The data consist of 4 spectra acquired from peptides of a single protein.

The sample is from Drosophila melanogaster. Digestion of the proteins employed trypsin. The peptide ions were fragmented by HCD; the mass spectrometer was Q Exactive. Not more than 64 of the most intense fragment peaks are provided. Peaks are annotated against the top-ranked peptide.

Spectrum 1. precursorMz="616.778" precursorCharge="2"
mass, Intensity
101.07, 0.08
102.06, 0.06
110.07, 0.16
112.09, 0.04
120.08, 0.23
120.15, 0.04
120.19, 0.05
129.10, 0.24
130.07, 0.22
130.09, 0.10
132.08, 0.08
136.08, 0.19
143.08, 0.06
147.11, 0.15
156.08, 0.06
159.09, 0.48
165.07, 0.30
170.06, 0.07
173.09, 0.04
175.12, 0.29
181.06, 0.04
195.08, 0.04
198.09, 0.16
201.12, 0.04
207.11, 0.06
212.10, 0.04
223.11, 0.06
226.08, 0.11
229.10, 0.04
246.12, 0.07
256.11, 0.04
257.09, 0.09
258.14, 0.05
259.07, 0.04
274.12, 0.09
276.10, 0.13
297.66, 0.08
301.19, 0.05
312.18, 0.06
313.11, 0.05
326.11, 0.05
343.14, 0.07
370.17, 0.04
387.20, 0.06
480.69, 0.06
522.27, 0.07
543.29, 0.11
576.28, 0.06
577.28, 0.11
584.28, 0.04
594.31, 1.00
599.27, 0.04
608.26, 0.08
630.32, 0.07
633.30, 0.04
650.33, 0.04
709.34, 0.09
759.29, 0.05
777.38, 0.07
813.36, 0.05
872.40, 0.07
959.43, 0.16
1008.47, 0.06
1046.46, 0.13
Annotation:
175.12,y1 +R
312.18,y2 +H
594.31,y5 +PAN
297.66,y5++
709.34,y6 +D
872.40,y7 +Y
959.43,y8 +S
1046.46,y9 +S
274.12,b2 +WS
577.28,y5-NH3
256.11,b2-H2O
343.14,b3-H2O
246.12,a2
608.26,parent-NH3++
110.07,H immonium
112.09,R-NH3 immonium
136.08,Y immonium
159.09,W immonium
Peptide matches: {"WSSYDPANHR": "confident, 99%"}

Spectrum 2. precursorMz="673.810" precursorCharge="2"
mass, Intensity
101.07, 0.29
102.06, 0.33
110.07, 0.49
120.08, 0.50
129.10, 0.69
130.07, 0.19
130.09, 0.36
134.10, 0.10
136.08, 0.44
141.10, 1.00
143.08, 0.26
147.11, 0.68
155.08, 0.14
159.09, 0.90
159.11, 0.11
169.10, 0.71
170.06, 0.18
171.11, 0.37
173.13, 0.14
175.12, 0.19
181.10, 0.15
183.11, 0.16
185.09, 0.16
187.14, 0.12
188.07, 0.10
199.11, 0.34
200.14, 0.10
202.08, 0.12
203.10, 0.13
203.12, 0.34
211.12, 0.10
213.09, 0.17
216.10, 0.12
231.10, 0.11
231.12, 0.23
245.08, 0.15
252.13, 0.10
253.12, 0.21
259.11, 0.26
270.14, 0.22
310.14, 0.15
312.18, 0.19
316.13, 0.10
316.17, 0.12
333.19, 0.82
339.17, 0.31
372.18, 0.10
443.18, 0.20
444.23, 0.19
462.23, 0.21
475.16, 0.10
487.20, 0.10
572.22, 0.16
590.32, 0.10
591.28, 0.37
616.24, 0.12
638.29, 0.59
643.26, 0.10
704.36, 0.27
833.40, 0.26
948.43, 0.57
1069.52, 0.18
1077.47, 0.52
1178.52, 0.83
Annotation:
147.11,y1 +K
333.19,y2 +W
462.23,y3 +E
591.28,y4 +E
704.36,y5 +I
833.40,y6 +E
948.43,y7 +D
1077.47,y8 +E
1178.52,y9 +T
638.29,y10++ +P
169.10,b2 +AP
270.14,b3 +T
643.26,b6 +EDE
129.10,y1-H2O
130.09,y1-NH3
316.17,y2-NH3
444.23,y3-H2O
252.13,b3-H2O
141.10,a2
171.11,int(PT-CO)
181.10,int(PT-H2O)
199.11,int(PT)
203.10,int(TE-CO)
213.09,int(TE-H2O)
231.10,int(TE)
245.08,int(ED)
316.13,int(EW)
372.18,int(EIE)
443.18,int(PTED)
475.16,int(TEDE)
487.20,int(EDEI)
572.22,int(PTEDE)
102.06,E immonium
159.09,W immonium
Peptide matches: {"APTEDEIEEWK": "confident, 99%"}

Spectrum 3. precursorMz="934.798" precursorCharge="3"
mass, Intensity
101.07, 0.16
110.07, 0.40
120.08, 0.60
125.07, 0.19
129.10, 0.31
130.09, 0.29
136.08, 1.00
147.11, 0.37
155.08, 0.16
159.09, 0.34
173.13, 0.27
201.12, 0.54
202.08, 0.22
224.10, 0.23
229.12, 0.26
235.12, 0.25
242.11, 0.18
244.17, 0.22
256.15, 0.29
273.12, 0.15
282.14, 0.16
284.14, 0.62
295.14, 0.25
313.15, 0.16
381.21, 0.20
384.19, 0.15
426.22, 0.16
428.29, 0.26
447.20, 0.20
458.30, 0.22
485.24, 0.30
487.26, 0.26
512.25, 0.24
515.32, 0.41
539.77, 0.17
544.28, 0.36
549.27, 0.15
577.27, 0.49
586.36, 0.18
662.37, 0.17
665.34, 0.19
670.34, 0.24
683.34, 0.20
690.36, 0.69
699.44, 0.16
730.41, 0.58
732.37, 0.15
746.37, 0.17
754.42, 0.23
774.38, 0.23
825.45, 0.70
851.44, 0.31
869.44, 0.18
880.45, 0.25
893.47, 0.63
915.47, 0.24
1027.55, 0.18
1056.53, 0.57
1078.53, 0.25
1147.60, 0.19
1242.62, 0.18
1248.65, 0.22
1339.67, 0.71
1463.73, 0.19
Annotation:
147.11,y1 +K
458.30,y4 +PTL
515.32,y5 +G
586.36,y6 +A
730.41,y8 +GS
893.47,y9 +Y
1056.53,y10 +Y
1242.62,y11 +W
1339.67,y12 +P
670.34,y12++
229.12,b2 +DI
577.27,b5 +NPH
690.36,b6 +I
915.47,b8 +PQ
1078.53,b9 +Y
539.77,b9++
1463.73,b13
732.37,b13++
129.10,y1-H2O
130.09,y1-NH3
201.12,a2
662.37,a6
155.08,int(GP)
202.08,int(SN)
235.12,int(PH)
256.15,int(PW-CO)
273.12,int(SNA)
284.14,int(PW)
313.15,int(SAGP)
447.20,int(PWY)
101.07,Q immonium
110.07,H immonium
136.08,Y immonium
159.09,W immonium
Peptide matches: {"DINPHIPQYISNAPWYYGSAGPTLK": "confident, 99%"}

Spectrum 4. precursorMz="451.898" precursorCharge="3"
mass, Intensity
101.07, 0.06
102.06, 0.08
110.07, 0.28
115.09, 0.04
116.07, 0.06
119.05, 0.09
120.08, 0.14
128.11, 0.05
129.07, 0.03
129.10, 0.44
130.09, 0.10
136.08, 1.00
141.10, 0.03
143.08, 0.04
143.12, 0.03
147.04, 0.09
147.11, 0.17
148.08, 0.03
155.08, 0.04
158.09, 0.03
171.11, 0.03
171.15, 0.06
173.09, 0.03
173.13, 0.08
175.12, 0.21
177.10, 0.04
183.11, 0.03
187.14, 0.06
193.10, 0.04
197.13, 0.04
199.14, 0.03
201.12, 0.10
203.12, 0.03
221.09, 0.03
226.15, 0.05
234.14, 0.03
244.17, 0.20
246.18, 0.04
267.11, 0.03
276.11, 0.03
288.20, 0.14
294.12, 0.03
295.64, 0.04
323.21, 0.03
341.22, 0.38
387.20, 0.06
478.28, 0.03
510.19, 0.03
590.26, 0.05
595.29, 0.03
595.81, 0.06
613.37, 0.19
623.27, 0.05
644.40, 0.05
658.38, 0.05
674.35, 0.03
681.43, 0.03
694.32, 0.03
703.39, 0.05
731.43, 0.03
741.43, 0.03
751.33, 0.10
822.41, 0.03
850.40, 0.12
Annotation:
147.11,y1 +K
244.17,y2 +P
341.22,y3 +P
171.11,y3++
681.43,y6 +LQV
595.81,y11++
221.09,b2 +YG
129.10,y1-H2O
130.09,y1-NH3
226.15,y2-H2O
323.21,y3-H2O
193.10,a2
197.13,int(VP)
478.28,int(HLQV)
101.07,Q immonium
102.06,E immonium
110.07,H immonium
136.08,Y immonium
Peptide matches: {"YGGEEHLQVPPK": "confident, 99%"}

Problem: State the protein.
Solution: Pre-mRNA-splicing factor Slu7 (Slu7, Q9VAQ7).

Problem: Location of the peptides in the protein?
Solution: DINPHIPQYISNAPWYYGSAGPTLK (59-83), WSSYDPANHR (168-177), YGGEEHLQVPPK (347-358), APTEDEIEEWK (550-560).

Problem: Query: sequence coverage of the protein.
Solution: Sequence coverage: 58/574 residues, 10%.